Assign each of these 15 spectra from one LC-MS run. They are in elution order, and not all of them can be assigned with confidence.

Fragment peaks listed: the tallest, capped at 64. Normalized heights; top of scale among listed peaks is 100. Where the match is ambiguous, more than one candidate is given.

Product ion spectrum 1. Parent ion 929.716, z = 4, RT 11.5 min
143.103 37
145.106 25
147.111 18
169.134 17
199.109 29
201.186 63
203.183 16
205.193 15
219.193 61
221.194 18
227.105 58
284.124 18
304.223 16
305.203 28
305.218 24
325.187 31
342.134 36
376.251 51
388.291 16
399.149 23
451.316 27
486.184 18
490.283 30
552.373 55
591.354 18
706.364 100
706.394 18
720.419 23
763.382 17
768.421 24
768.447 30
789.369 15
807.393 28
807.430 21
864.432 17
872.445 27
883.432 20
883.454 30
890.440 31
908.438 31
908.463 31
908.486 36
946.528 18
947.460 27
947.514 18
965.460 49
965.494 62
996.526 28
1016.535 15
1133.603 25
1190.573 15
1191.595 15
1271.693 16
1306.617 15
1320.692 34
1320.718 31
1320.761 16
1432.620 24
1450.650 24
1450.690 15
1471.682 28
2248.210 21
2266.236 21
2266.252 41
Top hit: [iTRAQ8plex]-ANTDTTGPEN[Deamidated]GSPETGEK[iTRAQ8plex]PVQIDTDTK[iTRAQ8plex]
Match confidence: 90%
Modifications: an iTRAQ 8-plex tag on the N-terminus, deamidation on N10, an iTRAQ 8-plex tag on K18 and an iTRAQ 8-plex tag on K27
Chemical formula: C135[13C]21H255N40[15N]3O60
Bonds covered: 13 of 26
Observed mass: 3714.835 Da
Labelled peaks: internal-GPE 284.124, internal-PVQ 325.187, b1 376.251, internal-GPEN[Deamidated] 399.149, y1 451.316, internal-PEN[Deamidated]GS 486.184, y2 552.373, b4 706.364, internal-TGEK[iTRAQ8plex] 720.419, y4 768.447, b5 807.430, y5 883.454, b6-H2O 890.440, b6 908.463, b7-H2O 947.460, b7 965.494, y15²⁺ 1133.603, b9 1191.595, b10 1306.617, y9 1320.718, b12 1450.650, y15-H2O 2248.210, y15 2266.236

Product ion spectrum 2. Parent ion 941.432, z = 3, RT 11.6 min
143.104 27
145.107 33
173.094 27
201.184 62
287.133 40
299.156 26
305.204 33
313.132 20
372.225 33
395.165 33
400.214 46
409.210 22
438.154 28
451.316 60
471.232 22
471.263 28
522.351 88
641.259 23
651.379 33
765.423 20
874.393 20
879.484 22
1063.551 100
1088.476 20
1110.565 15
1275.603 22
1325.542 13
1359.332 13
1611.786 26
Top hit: TANIALSQNMGGEDQNDPSNNEAK[iTRAQ8plex]
Match confidence: 90%
Modifications: an iTRAQ 8-plex tag on K24
Chemical formula: C106[13C]7H184N35[15N]O46S
Bonds covered: 9 of 23
Observed mass: 2821.274 Da
Labelled peaks: b2 173.094, b3 287.133, b4 400.214, y1 451.316, b5 471.263, y2 522.351, y4 765.423, y5 879.484, y7 1063.551, y9-NH3 1275.603

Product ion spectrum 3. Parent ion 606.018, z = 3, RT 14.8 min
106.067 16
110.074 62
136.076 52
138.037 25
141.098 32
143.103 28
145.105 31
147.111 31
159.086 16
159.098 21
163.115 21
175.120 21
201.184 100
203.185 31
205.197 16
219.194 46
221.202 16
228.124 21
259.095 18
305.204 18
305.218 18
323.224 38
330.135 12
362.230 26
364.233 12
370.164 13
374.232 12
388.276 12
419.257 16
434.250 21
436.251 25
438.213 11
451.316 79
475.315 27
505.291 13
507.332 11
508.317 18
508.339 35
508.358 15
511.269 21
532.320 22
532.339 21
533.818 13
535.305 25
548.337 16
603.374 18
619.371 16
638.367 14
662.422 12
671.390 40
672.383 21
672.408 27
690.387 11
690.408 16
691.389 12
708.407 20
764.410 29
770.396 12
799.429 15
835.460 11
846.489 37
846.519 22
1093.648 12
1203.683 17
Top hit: [iTRAQ8plex]-GIGASVGVAQYGK[iTRAQ8plex] picked at isotope +1
Match confidence: 98%
Modifications: an iTRAQ 8-plex tag on the N-terminus and an iTRAQ 8-plex tag on K13
Chemical formula: C67[13C]14H135N21[15N]2O23
Bonds covered: 9 of 12
Observed mass: 1815.032 Da (M+1 peak)
Labelled peaks: imm. Y 136.076, b1 362.230, y1 451.316, b2 475.315, y7-NH3²⁺ 505.291, y2 508.339, b3 532.339, b4 603.374, y3 671.390, b5-H2O 672.408, b5 690.408, b7 846.489

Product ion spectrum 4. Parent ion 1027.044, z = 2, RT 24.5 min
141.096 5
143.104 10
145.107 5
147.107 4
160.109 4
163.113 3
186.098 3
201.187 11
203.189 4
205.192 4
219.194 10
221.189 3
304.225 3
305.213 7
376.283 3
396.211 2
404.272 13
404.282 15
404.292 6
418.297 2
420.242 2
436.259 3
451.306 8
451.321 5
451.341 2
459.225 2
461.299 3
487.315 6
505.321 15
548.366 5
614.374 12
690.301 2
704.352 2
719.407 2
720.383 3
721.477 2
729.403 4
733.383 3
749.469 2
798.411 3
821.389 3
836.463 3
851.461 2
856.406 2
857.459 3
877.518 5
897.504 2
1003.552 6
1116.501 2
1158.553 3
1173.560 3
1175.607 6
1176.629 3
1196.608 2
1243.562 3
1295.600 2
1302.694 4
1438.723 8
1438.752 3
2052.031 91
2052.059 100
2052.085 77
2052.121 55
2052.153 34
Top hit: [iTRAQ8plex]-VTPFQGNFQDYK[iTRAQ8plex] picked at isotope +1
Match confidence: 90%
Modifications: an iTRAQ 8-plex tag on the N-terminus and an iTRAQ 8-plex tag on K12
Chemical formula: C81[13C]14H142N22[15N]2O26
Bonds covered: 7 of 11
Observed mass: 2052.073 Da (M+1 peak)
Labelled peaks: tag ion 305.213, a1 376.283, b1 404.282, y1 451.321, b2-H2O 487.315, b2 505.321, y2 614.374, y3 729.403, y4 857.459, b5 877.518, y7-NH3 1158.553, y7 1175.607, b10 1438.723, p 2052.085

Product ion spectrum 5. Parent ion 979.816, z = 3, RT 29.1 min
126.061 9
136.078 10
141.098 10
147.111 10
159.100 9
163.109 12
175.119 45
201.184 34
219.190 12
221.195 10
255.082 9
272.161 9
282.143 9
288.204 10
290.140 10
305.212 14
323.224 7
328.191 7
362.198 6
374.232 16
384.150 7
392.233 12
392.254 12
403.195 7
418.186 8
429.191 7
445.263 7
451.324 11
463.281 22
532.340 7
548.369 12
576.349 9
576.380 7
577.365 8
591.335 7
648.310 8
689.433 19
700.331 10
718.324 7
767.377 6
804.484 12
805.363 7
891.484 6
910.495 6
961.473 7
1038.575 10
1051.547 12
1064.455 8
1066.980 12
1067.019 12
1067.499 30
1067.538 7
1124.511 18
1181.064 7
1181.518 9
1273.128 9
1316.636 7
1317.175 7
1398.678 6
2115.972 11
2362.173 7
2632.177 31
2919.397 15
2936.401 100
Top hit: [iTRAQ8plex]-SALLN[Deamidated]SFISRPYAENYSPTTEDR picked at isotope +1
Match confidence: 65%
Observed mass: 2936.426 Da (M+1 peak)
Labelled peaks: imm. Y 136.078, y1 175.119, tag ion 305.212, y7²⁺ 403.195, b2-H2O 445.263, b2 463.281, a3 548.369, y6-H2O 700.331, y6 718.324, b5 804.484, y7 805.363, b7 1038.575, y9-H2O 1064.455, y18²⁺ 1066.980, y19²⁺ 1124.511, y20²⁺ 1181.064, y22²⁺ 1273.128, y18-NH3 2115.972

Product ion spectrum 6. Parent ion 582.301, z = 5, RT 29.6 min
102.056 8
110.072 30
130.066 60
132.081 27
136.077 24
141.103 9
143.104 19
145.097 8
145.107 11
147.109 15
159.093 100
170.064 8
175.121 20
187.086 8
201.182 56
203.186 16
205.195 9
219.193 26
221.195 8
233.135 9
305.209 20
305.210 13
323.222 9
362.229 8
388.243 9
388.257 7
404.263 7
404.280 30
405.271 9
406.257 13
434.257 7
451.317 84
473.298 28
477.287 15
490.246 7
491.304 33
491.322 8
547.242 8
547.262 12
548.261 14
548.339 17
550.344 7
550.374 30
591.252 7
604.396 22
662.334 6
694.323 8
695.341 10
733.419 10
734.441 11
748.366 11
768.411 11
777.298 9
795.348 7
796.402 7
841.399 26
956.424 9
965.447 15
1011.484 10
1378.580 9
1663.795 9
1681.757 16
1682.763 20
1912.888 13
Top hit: [iTRAQ8plex]-TAAYGHFGRDDADFTWEIVK[iTRAQ8plex]
Match confidence: 85%
Modifications: an iTRAQ 8-plex tag on the N-terminus and an iTRAQ 8-plex tag on K20
Chemical formula: C119[13C]14H195N33[15N]2O38
Bonds covered: 9 of 19
Observed mass: 2906.469 Da
Labelled peaks: imm. H 110.072, imm. Y 136.077, imm. W 159.093, tag ion 305.210, y4-NH3²⁺ 388.243, b1 406.257, y1 451.317, b2 477.287, b3 548.339, y2 550.374, b11²⁺ 748.366, b5 768.411, b13²⁺ 841.399, b15²⁺ 965.447, b13-H2O 1663.795, b13 1681.757, b13 13C 1682.763, b15-NH3 1912.888

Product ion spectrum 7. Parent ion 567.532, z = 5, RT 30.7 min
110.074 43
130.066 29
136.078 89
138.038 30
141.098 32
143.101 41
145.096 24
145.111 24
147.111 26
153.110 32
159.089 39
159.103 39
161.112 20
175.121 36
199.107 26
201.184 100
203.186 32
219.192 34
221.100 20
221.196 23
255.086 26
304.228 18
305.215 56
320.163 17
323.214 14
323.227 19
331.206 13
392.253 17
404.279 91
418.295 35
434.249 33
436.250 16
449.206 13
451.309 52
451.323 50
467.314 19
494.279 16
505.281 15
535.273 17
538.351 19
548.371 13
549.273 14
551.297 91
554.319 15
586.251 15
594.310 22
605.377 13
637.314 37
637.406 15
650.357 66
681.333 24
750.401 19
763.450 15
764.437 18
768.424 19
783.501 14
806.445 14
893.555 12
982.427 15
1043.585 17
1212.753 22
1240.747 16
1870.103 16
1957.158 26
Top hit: [iTRAQ8plex]-VPGFRPGK[iTRAQ8plex]PVPESILVGYVGR picked at isotope +1
Match confidence: 90%
Modifications: an iTRAQ 8-plex tag on the N-terminus and an iTRAQ 8-plex tag on K8
Chemical formula: C118[13C]14H214N34[15N]2O32
Bonds covered: 9 of 20
Observed mass: 2832.624 Da (M+1 peak)
Labelled peaks: imm. Y 136.078, y1 175.121, tag ion 305.215, internal-VGY 320.163, y3 331.206, b1 404.279, y4 494.279, y5 551.297, y6 650.357, y7 763.450, internal-PGK[iTRAQ8plex]PV 783.501, b12 1870.103, b13 1957.158

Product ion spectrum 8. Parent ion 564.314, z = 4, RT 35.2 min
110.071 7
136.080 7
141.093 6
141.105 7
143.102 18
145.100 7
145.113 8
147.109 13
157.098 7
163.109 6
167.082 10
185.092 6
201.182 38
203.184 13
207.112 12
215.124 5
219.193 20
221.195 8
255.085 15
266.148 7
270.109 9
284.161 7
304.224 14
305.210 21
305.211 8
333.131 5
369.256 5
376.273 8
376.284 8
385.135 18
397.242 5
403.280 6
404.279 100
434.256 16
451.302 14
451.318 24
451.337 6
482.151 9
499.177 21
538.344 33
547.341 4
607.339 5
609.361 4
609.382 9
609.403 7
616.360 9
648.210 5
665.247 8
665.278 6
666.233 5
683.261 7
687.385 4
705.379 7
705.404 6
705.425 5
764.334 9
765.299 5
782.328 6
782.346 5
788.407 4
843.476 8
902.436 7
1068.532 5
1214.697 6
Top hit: [iTRAQ8plex]-VPGN[Deamidated]DNPSVLISFASK[iTRAQ8plex]
Match confidence: 70%
Could also be: [iTRAQ8plex]-VPGNDN[Deamidated]PSVLISFASK[iTRAQ8plex], probability 10%
Observed mass: 2253.227 Da
Labelled peaks (best match): internal-PSV-H2O 266.148, internal-PSV 284.161, tag ion 305.210, a1 376.284, internal-PGN[Deamidated]D 385.135, internal-PSVL 397.242, b1 404.279, y1 451.318, internal-PGN[Deamidated]DN 499.177, y2 538.344, y3 609.382, b5 788.407, y5 843.476, b6 902.436, b8-H2O 1068.532

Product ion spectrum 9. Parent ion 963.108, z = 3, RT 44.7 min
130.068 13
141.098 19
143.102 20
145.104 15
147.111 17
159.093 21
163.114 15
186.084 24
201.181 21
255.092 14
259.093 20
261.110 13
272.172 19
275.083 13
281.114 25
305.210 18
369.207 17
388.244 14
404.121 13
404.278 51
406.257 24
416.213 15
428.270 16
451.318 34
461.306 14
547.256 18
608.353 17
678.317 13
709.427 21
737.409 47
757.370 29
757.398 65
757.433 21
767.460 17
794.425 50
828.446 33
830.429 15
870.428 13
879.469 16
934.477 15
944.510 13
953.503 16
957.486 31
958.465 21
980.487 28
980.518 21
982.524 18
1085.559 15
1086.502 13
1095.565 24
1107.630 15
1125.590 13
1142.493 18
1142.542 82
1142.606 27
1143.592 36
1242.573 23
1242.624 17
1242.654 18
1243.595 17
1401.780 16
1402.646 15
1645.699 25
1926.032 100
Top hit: [iTRAQ8plex]-VGFEGWN[Deamidated]FC[Carbamidomethyl]NEVGQEAPLMGSPR picked at isotope +1
Match confidence: 60%
Could also be: [iTRAQ8plex]-VGFEGWN[Deamidated]FC[Carbamidomethyl]N[Deamidated]EVGQEAPLMGSPR, probability 10%; [iTRAQ8plex]-VGFEGWNFC[Carbamidomethyl]N[Deamidated]EVGQEAPLMGSPR picked at isotope +1, probability 5%; [iTRAQ8plex]-VGFEGWN[Deamidated]FC[Carbamidomethyl]NEVGQ[Deamidated]EAPLMGSPR, probability 5%
Observed mass: 2886.302 Da (M+1 peak)
Labelled peaks (best match): imm. W 159.093, y2 272.172, tag ion 305.210, internal-C[Carbamidomethyl]NE 404.121, b1 404.278, b2 461.306, y5 547.256, b4 737.409, y7 757.398, b5 794.425, y8 828.446, y9 957.486, b6 980.518, y10 1085.559, y11 1142.542, b8 1242.624, b9 1402.646, b11 1645.699

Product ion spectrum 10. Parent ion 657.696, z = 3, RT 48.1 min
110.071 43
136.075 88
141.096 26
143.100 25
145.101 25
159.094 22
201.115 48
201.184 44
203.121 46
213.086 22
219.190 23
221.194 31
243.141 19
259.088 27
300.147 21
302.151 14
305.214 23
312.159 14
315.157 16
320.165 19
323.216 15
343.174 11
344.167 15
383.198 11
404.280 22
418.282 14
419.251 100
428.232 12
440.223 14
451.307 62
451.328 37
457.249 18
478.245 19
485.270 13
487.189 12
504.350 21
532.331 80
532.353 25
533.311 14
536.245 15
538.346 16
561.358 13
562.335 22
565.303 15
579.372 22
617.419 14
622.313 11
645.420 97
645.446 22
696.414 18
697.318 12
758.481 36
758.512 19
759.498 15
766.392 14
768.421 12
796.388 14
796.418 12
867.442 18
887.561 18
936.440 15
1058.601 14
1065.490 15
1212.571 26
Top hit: [iTRAQ8plex]-ALVGIEMQDNGSK[iTRAQ8plex] picked at isotope +1
Match confidence: 25%
Observed mass: 1970.066 Da (M+1 peak)
Labelled peaks: tag ion 305.214, y1 451.307, y2 538.346, b4 645.420, b5 758.512, b6 887.561, y8 1212.571

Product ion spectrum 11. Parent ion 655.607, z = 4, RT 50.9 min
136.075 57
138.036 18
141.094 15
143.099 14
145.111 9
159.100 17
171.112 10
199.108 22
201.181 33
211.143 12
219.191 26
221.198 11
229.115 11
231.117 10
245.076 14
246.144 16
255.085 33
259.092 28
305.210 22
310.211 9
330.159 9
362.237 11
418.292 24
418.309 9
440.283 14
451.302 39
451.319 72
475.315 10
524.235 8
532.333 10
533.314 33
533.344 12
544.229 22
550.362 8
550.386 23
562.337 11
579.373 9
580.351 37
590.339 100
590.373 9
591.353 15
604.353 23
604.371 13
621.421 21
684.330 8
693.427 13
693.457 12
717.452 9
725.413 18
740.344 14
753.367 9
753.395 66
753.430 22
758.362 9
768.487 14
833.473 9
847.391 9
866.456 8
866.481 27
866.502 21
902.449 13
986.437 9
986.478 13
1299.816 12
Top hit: [iTRAQ8plex]-GLDYIPTETDLTIDFAVK[iTRAQ8plex]
Match confidence: 99%
Modifications: an iTRAQ 8-plex tag on the N-terminus and an iTRAQ 8-plex tag on K18
Chemical formula: C106[13C]14H191N25[15N]2O37
Bonds covered: 9 of 17
Observed mass: 2618.399 Da
Labelled peaks: imm. Y 136.075, tag ion 305.210, b1 362.237, y1 451.319, b2 475.315, y2 550.386, b3 590.339, y3 621.421, a4 725.413, b4 753.395, y4 768.487, b5 866.502

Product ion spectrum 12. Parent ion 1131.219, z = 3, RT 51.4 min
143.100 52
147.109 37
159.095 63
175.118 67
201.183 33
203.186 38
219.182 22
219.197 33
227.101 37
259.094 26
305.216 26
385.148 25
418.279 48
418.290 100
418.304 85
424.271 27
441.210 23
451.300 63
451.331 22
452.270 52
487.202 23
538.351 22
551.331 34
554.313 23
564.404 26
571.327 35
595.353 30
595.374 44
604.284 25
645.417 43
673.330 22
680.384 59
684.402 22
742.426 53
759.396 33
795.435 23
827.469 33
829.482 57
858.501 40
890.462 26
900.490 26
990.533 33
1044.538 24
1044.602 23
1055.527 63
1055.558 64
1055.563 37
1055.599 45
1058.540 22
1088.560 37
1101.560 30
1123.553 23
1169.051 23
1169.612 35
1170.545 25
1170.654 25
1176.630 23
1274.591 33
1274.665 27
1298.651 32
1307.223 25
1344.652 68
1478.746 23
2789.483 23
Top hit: [iTRAQ8plex]-LPEDVWGGDAYAWDTLQ[Deamidated]NPESFGSK[iTRAQ8plex]
Match confidence: 50%
Could also be: [iTRAQ8plex]-LPEDVWGGDAYAWDTLQNPESFGSK[iTRAQ8plex] picked at isotope +1, probability 30%; [iTRAQ8plex]-LPEDVWGGDAYAWDTLQN[Deamidated]PESFGSK[iTRAQ8plex], probability 5%
Observed mass: 3390.635 Da
Labelled peaks (best match): b1 418.290, y2 538.351, y3 595.374, y4 742.426, y5 829.482, b5 858.501, y7 1055.563, y8 1169.612, y9 1298.651, b10 1344.652

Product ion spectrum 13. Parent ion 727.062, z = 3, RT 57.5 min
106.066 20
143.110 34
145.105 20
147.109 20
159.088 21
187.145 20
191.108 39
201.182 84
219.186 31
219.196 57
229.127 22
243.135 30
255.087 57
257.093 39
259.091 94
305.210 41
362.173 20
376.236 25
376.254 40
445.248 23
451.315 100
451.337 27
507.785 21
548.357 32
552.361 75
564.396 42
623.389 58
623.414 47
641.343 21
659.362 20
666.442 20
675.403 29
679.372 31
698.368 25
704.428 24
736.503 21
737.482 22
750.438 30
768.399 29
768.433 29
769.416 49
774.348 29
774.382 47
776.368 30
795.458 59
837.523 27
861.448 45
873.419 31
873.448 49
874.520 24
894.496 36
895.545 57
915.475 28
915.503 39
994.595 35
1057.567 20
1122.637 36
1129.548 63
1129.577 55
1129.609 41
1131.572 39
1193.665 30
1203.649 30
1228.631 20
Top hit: [iTRAQ8plex]-FTLEVVEAIVN[Deamidated]EIGANR
Match confidence: 55%
Observed mass: 2178.164 Da
Labelled peaks: y6-H2O 641.343, y7 774.382, b4 795.458, y8 873.448, y10 1057.567, b7 1122.637, b8 1193.665

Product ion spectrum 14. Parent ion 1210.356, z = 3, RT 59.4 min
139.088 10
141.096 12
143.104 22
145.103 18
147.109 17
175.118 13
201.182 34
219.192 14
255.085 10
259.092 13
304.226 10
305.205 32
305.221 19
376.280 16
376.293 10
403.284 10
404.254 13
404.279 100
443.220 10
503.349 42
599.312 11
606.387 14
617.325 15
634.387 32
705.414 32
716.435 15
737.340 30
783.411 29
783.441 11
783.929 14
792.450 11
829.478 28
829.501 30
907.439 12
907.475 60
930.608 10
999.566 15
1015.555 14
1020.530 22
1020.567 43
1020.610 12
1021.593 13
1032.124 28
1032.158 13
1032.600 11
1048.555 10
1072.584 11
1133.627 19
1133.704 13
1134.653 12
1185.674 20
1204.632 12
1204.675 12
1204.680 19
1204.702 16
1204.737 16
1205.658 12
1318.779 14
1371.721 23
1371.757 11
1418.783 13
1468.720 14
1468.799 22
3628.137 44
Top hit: [iTRAQ8plex]-VVMASDLLALTVLK[iTRAQ8plex]PPGELGADIVVGSAQR picked at isotope +1
Match confidence: 99%
Modifications: an iTRAQ 8-plex tag on the N-terminus and an iTRAQ 8-plex tag on K14
Chemical formula: C148[13C]14H279N41[15N]2O47S
Bonds covered: 18 of 29
Observed mass: 3628.046 Da (M+1 peak)
Labelled peaks: y1 175.118, a1 376.280, b1 404.279, b2 503.349, a3 606.387, y6 617.325, b3 634.387, b4 705.414, y16²⁺ 783.411, b5 792.450, y8 829.478, b6 907.475, y17²⁺ 999.566, y10 1015.555, b7 1020.567, b14²⁺ 1032.158, y11 1072.584, y12 1185.674, b9 1204.702, y14 1371.721, y15 1468.799

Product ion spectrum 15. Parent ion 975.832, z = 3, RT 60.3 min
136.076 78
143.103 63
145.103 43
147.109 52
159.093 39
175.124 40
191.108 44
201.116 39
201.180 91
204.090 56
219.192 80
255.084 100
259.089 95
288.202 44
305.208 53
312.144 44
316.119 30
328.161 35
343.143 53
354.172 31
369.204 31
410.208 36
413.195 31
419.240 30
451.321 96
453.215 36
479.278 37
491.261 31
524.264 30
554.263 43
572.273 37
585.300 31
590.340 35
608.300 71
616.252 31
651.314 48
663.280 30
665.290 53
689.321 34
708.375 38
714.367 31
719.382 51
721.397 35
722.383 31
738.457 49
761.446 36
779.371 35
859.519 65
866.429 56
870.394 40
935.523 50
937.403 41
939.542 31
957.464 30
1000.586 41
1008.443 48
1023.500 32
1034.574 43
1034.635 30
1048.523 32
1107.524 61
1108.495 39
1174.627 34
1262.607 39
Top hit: [iTRAQ8plex]-SGSDGNDAVIGAMTYLTN[Deamidated]ILSSK[iTRAQ8plex] picked at isotope +2
Match confidence: 45%
Could also be: [iTRAQ8plex]-SGSDGNDAVIGAMTYLTNILSSK[iTRAQ8plex] picked at isotope +3, probability 20%
Observed mass: 2924.474 Da (M+2 peak)
Labelled peaks (best match): imm. Y 136.076, tag ion 305.208, y1 451.321, b4 651.314, y4 738.457, b7 937.403, b8 1008.443, b9 1107.524

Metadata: Source organism: Arachis hypogaea. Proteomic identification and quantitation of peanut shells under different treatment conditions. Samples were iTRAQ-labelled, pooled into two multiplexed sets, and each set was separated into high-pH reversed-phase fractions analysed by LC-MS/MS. Cleaved with trypsin. The measurements were made on TripleTOF 5600.